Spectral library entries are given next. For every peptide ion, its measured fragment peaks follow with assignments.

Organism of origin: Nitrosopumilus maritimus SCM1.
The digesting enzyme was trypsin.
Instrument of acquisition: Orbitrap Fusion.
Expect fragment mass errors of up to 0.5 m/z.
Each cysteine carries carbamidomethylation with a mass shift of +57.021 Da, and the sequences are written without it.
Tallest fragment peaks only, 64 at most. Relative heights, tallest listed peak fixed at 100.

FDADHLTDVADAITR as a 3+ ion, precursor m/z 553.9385
136.1: 14, 143.1: 13, 147.1: 10
159.1: 23, 175.1: 19 "y1", 185.2: 12
187.0: 50, 217.1: 13, 235.1: 22 "a2"
258.1: 19, 259.1: 12, 263.2: 19 "b2"
276.2: 31 "y2", 277.2: 11, 324.2: 15
389.3: 36 "y3", 458.3: 12 "b8^2", 460.3: 70 "y4"
461.3: 19 "y4 M+1", 474.2: 12, 474.6: 15
478.5: 13, 478.9: 21, 493.8: 41
494.3: 13, 508.4: 11, 514.9: 11
545.1: 10, 558.2: 12 "a5 or y5-NH3", 575.4: 100 "y5"
576.3: 46 "y5 M+1", 586.3: 18 "b5", 637.5: 23
638.0: 18, 646.4: 74 "y6", 647.4: 26 "y6 M+1"
653.4: 16, 699.3: 20 "b6", 699.8: 16 "y13^2"
700.4: 13, 708.4: 23, 721.4: 12
745.4: 13 "y7", 747.9: 11, 757.0: 27 "y14^2"
757.4: 13, 768.3: 14, 822.4: 21
831.5: 10, 832.5: 11, 834.5: 11
860.5: 16 "y8", 897.4: 12 "b8-H2O", 908.1: 11
915.4: 71 "b8", 916.1: 14, 916.5: 23
917.5: 14, 938.6: 13, 961.5: 32 "y9"
1014.5: 23 "b9", 1015.4: 20, 1075.6: 11
1085.5: 10 "b10"
Conf.: confident, 99%

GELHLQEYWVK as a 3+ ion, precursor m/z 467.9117
120.1: 35, 124.0: 11, 129.1: 29 "y1-H2O"
130.1: 37 "y1-NH3", 136.1: 48 "imm Y", 141.1: 64
142.1: 9, 147.1: 45 "y1", 159.1: 100 "imm W"
160.1: 12, 166.1: 17, 175.1: 9
177.0: 9, 183.2: 19, 185.2: 12
187.1: 39 "b2", 201.1: 11, 211.1: 17
221.1: 42, 223.2: 21, 234.1: 18
244.2: 14, 246.2: 32 "y2", 249.2: 17
251.2: 66, 252.1: 12, 258.2: 16
272.2: 9 "a3", 350.2: 8, 362.3: 14
364.3: 18, 411.9: 49, 418.2: 10
432.3: 30 "y3", 433.3: 9 "y3 M+1", 437.3: 9 "b4"
444.4: 16, 492.4: 10, 513.4: 12
540.3: 15, 543.3: 15, 551.9: 35 "y8^2"
552.3: 28, 573.3: 19, 579.4: 9
595.4: 27 "y4", 596.3: 10 "y4 M+1", 608.4: 23 "y9^2"
608.9: 17, 612.4: 22, 621.4: 11
639.4: 9, 678.4: 12 "b6", 686.5: 33
687.4: 12, 724.4: 17 "y5", 725.5: 23
822.6: 10, 835.5: 13, 852.5: 12 "y6"
853.5: 8 "y6 M+1", 965.6: 41 "y7", 966.6: 28 "y7 M+1"
970.5: 10 "b8"
Conf.: confident, 99%